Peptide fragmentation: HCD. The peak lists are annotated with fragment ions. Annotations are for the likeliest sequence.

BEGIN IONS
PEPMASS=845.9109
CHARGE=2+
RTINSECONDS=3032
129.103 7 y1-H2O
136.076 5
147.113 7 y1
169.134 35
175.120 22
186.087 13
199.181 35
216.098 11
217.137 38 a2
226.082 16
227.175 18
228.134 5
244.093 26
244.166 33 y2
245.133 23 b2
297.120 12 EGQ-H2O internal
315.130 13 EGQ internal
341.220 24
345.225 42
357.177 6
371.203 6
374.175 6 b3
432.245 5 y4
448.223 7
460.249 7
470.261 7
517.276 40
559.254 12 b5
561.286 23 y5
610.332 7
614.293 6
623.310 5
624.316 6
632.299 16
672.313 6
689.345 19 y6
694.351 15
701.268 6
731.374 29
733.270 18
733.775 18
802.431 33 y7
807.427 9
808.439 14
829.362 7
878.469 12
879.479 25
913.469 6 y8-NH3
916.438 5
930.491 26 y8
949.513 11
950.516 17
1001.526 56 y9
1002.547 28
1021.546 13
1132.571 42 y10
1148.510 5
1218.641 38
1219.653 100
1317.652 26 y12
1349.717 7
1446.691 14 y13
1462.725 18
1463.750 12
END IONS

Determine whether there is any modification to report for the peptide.
No.

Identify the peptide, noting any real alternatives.
LMEGQMAQLQESTPK
Confidence: very high, 99%
Alternatives: n/a

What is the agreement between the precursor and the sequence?
With a calculated m/z of 845.9106, the error comes to +0.4 ppm.

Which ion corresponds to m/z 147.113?
What appears at m/z 147.113 is y1, namely the last residue (K), charge 1+.

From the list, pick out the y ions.
y1, y2, y4, y5, y6, y7, y8, y9, y10, y12 and y13.